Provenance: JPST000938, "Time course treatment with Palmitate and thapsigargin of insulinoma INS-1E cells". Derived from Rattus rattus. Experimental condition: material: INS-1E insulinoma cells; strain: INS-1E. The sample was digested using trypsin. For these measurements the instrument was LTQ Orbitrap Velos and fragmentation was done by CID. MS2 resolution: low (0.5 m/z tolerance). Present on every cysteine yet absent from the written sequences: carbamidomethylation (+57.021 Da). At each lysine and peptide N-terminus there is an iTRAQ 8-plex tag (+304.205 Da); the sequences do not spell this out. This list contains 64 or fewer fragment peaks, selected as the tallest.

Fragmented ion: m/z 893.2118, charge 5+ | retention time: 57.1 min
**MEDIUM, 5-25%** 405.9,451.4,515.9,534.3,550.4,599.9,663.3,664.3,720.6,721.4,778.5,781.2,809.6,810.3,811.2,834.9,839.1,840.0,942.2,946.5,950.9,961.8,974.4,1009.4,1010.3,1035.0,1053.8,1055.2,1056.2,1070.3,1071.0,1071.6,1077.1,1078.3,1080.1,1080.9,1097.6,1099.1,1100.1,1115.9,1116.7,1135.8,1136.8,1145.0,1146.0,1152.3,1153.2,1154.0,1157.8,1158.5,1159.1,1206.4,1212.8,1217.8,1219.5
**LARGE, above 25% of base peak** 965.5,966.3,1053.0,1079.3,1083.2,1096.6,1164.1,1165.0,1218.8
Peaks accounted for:
y11²⁺: 778.5
y12²⁺ +L: 834.9
y14²⁺ +FD: 966.3
y15²⁺ +S: 1009.4
y16²⁺ +S: 1053.0
y17²⁺ +S: 1096.6
y18²⁺ +L: 1153.2
y27³⁺: 1083.2
y30³⁺ +GSV: 1164.1
b3 +SAA: 534.3
b4 +E: 663.3
b5 +M[Oxidation]: 810.3
b16²⁺: 974.4
b13²⁺ or y20³⁺: 839.1
b4 isotope: 664.3
b5 isotope: 811.2
Call: SAAEM[Oxidation]YGSVPEHPSPSPLLSSSFDLDYDFQRDYYDR, probability 0.99
Modified residues: oxidation on M5; Chemical formula: C191[13C]7H285N48[15N]O67S; Calculated monoisotopic mass: 4461.0326 Da; Error: -2.2 ppm; Share of listed intensity explained: 41%; Bonds covered: 13 of 35; Source protein: Heterogeneous nuclear ribonucleoprotein C, isoform CRA_a (Hnrnpc, A6KEG3); Residues: 100-135; Order taken from the database: S1-A3, G7-V9, P10-S16, P17-L18, F23-D24, D26-R36